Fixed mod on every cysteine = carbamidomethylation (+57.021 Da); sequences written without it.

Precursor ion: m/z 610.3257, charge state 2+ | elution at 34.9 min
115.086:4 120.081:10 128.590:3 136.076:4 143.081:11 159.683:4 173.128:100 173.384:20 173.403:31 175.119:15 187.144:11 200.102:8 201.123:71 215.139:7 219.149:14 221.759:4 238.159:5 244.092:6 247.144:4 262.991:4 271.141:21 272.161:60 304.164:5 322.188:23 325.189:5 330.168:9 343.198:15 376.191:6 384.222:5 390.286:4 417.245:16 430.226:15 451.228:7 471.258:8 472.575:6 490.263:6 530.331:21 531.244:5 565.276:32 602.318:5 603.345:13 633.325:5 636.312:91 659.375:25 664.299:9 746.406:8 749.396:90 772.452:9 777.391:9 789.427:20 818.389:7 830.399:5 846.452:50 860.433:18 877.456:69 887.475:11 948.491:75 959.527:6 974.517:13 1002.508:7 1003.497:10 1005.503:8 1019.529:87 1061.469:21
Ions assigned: 175.119 y1 +R, 322.188 y2 +F, 451.228 y3 +E, 565.276 y4 +N, 636.312 y5 +A, 749.396 y6 +L, 877.456 y7 +Q, 948.491 y8 +A, 1019.529 y9 +A, 201.123 b2 +SL, 272.161 b3 +A, 343.198 b4 +A, 471.258 b5 +Q, 860.433 y7-NH3, 430.226 y7-H2O 2+, 1002.508 y9-NH3, 325.189 b4-H2O, 173.128 a2, 115.086 int AA-CO, 143.081 int AA, 200.102 int AQ, 244.092 int NE, 271.141 int AAQ, 384.222 int LAAQ, 120.081 immonium F
Sequence: SLAAQLANEFR
Reliability: 99%
PTMs: none
Theoretical neutral mass: 1218.6357 Da
Matched intensity: 67%
Backbone bonds with an ion: 9 of 10
Precursor neutral mass: 1218.637 Da
Order not shown by the fragments: S1-L2

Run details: Organism: Ferrimicrobium acidiphilum DSM 19497. Experimental condition: run type: fraction series; strain: DSM 19497; material: cells; fraction: basic reverse phase fraction 10. The enzyme used for digestion was trypsin. Tandem mass spectra were obtained on Orbitrap Fusion by means of HCD fragmentation.